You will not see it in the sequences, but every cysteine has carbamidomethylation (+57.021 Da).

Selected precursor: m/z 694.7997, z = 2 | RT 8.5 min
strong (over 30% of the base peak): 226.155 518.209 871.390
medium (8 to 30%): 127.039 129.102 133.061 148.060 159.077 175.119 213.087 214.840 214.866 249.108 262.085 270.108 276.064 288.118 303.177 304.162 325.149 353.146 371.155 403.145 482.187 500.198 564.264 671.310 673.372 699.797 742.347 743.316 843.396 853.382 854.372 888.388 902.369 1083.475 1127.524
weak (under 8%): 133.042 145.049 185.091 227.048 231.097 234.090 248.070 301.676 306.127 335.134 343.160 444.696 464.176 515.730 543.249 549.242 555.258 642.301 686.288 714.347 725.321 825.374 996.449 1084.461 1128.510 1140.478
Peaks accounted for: 148.06 -> y(1)+ +E | 249.11 -> y(2)+ +T | 306.13 -> y(3)+ +G | 518.21 -> y(5)+ +PD | 543.25 -> b(4)+ | 671.31 -> b(5)+ +Q | 742.35 -> b(6)+ +A | 871.39 -> b(7)+ +E | 1083.48 -> b(9)+ +PD | 231.10 -> y(2)-H2O+ | 288.12 -> y(3)-H2O+ | 403.15 -> y(4)-H2O+ | 500.20 -> y(5)-H2O+ | 725.32 -> b(6)-NH3+ | 853.38 -> b(7)-H2O+ | 714.35 -> a(6)+ | 843.40 -> a(7)+ | 686.29 -> precursor-NH3++ | 159.08 -> int. GT | 185.09 -> int. PD-CO | 213.09 -> int. PD | 270.11 -> int. PDG | 371.16 -> int. PDGT
Candidate: QREEQAEPDGTE
Estimated confidence: 0.99
Modifications: none | Elemental formula: C54H85N17O26 | Precursor error: -0.2 ppm | Backbone bonds with an ion: 7 of 11 | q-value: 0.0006 | Precursor neutral mass: 1387.585 Da | Specificity: one end was not made by the enzyme | Order taken from the database: Q1-E4, P8-D9

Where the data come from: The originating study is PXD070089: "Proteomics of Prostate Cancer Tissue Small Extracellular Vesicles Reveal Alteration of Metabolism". This sample is of Mus musculus origin. Recorded for this sample: material: prostate tissue small extracellular vesicles; extract: ultracentrifugation with iodixanol density cushion. The protease here was trypsin. Acquired on Q Exactive HF with HCD.